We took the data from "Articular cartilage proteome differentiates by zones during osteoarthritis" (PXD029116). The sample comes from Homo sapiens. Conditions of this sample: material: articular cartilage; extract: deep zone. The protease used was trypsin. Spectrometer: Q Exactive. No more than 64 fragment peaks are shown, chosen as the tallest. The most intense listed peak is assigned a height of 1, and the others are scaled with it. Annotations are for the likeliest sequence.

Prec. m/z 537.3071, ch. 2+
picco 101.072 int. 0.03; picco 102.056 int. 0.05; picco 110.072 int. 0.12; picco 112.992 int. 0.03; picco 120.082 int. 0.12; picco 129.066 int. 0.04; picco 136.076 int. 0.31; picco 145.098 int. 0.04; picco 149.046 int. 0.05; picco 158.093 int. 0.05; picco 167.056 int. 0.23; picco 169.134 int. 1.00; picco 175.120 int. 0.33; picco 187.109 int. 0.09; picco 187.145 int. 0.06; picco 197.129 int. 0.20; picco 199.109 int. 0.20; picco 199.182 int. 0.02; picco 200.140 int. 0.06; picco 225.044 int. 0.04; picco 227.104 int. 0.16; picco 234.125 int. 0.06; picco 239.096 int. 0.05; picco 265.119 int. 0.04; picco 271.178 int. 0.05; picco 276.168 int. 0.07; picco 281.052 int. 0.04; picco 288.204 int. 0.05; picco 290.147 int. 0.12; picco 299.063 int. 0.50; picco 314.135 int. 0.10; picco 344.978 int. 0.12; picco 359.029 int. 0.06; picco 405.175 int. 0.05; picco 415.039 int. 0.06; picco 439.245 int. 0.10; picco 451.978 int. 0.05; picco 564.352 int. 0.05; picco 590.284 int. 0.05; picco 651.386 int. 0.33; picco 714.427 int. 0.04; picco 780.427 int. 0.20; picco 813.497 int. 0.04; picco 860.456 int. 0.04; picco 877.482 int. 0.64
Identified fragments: y(1)+ (175.120); y(2)+ (288.204); y(4)+ (564.352); y(5)+ (651.386); y(6)+ (780.427); y(7)+ (877.482); y(7)++ (439.245); b(2)+ (197.129); y(1)-NH3+ (158.093); y(2)-NH3+ (271.178); y(7)-NH3+ (860.456); a(2)+ (169.134); internal-PE-CO (199.109); internal-PE (227.104); internal-PES (314.135); internal-PESYL (590.284); imm E (102.056); imm Y (136.076)
ID: PVPESYLIR, firm
Modifications: none
Molecular formula: C50H80N12O14
Share of listed intensity explained: 64%
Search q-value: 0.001
Neutral mass: 1072.600 Da
Order taken from the database: P1-V2, Y6-L7